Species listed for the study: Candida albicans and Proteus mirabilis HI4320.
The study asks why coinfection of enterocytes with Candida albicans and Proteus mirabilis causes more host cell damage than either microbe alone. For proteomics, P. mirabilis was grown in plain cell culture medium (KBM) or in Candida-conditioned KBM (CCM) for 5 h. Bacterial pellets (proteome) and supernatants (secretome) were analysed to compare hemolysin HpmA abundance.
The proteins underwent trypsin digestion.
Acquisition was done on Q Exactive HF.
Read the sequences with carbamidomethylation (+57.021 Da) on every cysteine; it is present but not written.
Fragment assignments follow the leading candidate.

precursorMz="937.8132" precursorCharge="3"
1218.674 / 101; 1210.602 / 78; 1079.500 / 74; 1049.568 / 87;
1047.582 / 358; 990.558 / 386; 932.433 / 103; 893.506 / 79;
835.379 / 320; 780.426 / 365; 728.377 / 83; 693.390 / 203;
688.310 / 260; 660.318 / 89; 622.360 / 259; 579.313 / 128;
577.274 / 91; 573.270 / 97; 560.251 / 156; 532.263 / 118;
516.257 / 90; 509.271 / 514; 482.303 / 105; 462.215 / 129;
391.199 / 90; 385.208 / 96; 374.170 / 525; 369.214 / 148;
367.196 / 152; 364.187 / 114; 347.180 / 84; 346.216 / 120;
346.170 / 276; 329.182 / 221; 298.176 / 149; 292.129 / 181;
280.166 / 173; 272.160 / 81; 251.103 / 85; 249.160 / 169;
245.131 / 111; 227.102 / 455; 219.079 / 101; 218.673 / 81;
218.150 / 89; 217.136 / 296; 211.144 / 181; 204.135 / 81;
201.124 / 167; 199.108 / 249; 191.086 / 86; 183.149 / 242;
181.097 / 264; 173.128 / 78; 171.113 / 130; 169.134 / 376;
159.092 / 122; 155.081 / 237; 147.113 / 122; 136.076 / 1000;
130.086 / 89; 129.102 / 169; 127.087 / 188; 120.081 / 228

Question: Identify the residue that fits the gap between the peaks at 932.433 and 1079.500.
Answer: The difference is 147.067, which corresponds to phenylalanine (F), residue mass 147.068.

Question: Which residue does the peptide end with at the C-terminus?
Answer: It is lysine (K).

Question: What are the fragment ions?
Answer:
- 147.113: y1
- 218.150: y2
- 509.271: y4
- 622.360: y5
- 693.390: y6
- 780.426: y7
- 893.506: y8
- 990.558: y9
- 1047.582: y10
- 245.131: b2
- 932.433: b7
- 1079.500: b8
- 129.102: y1-18
- 130.086: y1-17
- 201.124: y2-17
- 329.182: y3-17
- 217.136: a2
- 272.160: internal LSA
- 280.166: internal PTV-18
- 298.176: internal PTV
- 369.214: internal PLSA
- 374.170: internal PEF
- 385.208: internal PTVS
- 462.215: internal FWQ
- 560.251: internal PEFW
- 573.270: internal PTVSMG
- 688.310: internal PEFWQ
- 835.379: internal PEFWQF
- 120.081: F immonium
- 136.076: Y immonium
- 159.092: W immonium

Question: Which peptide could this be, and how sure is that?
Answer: LMPEFWQFPTVSMGLGPLSAIYQAK 0.98

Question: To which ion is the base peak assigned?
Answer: The peak at m/z 136.076 is assigned to Y immonium, which represents the immonium ion of tyrosine.

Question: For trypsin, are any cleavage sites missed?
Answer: None.